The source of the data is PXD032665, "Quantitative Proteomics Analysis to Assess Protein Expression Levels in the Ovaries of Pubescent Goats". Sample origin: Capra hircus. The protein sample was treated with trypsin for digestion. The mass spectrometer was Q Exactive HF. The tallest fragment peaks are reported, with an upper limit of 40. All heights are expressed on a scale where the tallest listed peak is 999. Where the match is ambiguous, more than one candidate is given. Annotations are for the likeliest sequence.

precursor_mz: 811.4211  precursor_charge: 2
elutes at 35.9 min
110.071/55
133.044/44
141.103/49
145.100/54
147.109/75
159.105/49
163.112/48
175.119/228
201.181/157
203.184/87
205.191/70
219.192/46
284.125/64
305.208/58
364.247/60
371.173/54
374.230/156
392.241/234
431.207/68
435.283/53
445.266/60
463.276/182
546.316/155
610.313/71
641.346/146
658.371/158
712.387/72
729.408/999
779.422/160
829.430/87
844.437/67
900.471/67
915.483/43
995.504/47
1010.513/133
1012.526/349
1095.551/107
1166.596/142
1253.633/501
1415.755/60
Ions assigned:
133.04: C(cam) immonium
175.12: y1
284.13: int PAD
364.25: a1
371.17: int PLC[+57.0215]
392.24: b1
431.21: y3-NH3
435.28: a2
445.27: b2-H2O
463.28: b2
546.32: b3-CH4SO
610.31: b3
641.35: y5-NH3
658.37: y5
712.39: y6-NH3
729.41: y6
779.42: prec-CH4SO++
844.44: y7
900.47: b7-CH4SO
915.48: y8
995.50: y9-NH3
1012.53: y9
1166.60: y11-CH4SO
Best candidate: [+304.2054]-SAM[+15.9949]PADAPLC[+57.0215]LR (99%)
PTMs: an iTRAQ 8-plex tag on the N-terminus, oxidation on M3 and carbamidomethylation on C10
Formula: C61[13C]7H116N19[15N]O21S2
Error: +0.4 ppm
Bond coverage: 8 of 11
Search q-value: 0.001
Protein: Fibromodulin (FMOD, A0A452G6M3)
Precursor neutral mass: 1620.828 Da
Order taken from the database: P8-L11